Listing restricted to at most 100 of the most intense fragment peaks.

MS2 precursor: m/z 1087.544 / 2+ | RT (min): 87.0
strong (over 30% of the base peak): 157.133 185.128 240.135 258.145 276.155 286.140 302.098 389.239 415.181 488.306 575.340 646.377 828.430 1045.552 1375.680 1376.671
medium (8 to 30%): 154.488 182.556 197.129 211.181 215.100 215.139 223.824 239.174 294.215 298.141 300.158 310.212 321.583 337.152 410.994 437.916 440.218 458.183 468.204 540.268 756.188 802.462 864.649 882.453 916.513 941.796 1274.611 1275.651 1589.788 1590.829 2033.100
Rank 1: ALADDVTLTNDENGVASVIEK (very high)
Mods: none | Explained intensity: 57% | Protein match: Cof-type HAD-IIB family hydrolase (BG04_397, A0A0B6A6U3) | Residues: 262-282 | Stretches of unproven order: A1-L2, A3-V6, T7-L8, N10-D11, G14-V15, E20-K21
Assignments: y2 +EK at 276.155; y3 +I at 389.239; y4 +V at 488.306; y5 +S at 575.340; y6 +A at 646.377; y8 +GV at 802.462; y9 +N at 916.513; y10 +E at 1045.552; y12 +ND at 1274.611; y13 +T at 1375.680; y15 +TL at 1589.788; b2 +AL at 185.128; y2-H2O at 258.145; b5-H2O at 468.204; b9-H2O at 882.453; a2 at 157.133; TL-H2O internal at 197.129; DV internal at 215.100; TL internal at 215.139; ADD internal at 302.098; LADD internal at 415.181

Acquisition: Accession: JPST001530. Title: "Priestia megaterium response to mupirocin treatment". organism=Priestia megaterium NBRC 15308 = ATCC 14581. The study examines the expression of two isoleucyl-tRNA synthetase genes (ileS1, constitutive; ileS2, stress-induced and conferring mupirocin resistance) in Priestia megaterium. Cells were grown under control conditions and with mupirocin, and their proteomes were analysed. Experimental condition: strain: NBRC 15308 (ATCC 14581). Peptides were produced with trypsin as the protease. Note that the instrument was Q Exactive.